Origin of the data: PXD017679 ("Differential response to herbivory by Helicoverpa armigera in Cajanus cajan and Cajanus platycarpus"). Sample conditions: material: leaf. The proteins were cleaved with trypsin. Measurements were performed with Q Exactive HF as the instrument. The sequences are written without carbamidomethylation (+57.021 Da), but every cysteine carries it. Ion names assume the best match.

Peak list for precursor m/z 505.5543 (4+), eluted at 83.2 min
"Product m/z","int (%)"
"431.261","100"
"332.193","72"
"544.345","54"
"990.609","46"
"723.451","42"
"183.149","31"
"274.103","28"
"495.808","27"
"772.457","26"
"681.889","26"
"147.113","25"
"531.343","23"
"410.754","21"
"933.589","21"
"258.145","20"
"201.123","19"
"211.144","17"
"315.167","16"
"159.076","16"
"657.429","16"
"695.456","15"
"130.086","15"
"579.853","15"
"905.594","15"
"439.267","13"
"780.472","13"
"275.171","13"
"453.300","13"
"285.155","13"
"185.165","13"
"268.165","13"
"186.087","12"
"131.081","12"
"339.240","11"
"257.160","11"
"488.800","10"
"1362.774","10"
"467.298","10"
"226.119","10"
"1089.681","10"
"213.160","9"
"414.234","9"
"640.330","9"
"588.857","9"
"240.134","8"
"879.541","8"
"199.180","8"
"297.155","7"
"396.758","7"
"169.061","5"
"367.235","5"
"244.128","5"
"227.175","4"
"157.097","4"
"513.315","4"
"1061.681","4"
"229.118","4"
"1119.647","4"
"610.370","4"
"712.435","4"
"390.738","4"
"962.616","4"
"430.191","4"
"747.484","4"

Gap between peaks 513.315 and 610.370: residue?
With a residue mass of 97.053, proline (P) matches the gap of 97.055.

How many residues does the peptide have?
Number of residues: 19.

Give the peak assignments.
mz,ion
147.113,y1 +K
275.171,y2 +Q
332.193,y3 +G
431.261,y4 +V
544.345,y5 +L
657.429,y6 +L
772.457,y7 +D
244.128,b2 +DK
513.315,b4 +LR
257.160,b4++
610.370,b5 +P
723.451,b6 +I
410.754,b7++ +P
933.589,b8 +I
467.298,b8++
990.609,b9 +G
495.808,b9++
1089.681,b10 +V
588.857,b11++ +S
1362.774,b13 +AD
681.889,b13++
130.086,y1-NH3
258.145,y2-NH3
315.167,y3-NH3
414.234,y4-NH3
879.541,y17-H2O++
226.119,b2-H2O
579.853,b11-H2O++
695.456,a6
905.594,a8
962.616,a9
1061.681,a10
131.081,int(SA-CO)
157.097,int(GV)
159.076,int(SA)
183.149,int(PI-CO)
185.165,int(LV-CO)
186.087,int(GQ)
199.180,int(LL-CO)
201.123,int(DL-CO)
211.144,int(PI)
213.160,int(LV)
227.175,int(LL)
229.118,int(DL)
268.165,int(PIG)
274.103,int(SAD)
285.155,int(VGQ)
367.235,int(PIGV)

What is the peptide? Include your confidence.
DKLRPIPIGVSADLLVGQK
Chance of being right: 99%

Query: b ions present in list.
b2, b4, b5, b6, b7, b8, b9, b10, b11 and b13.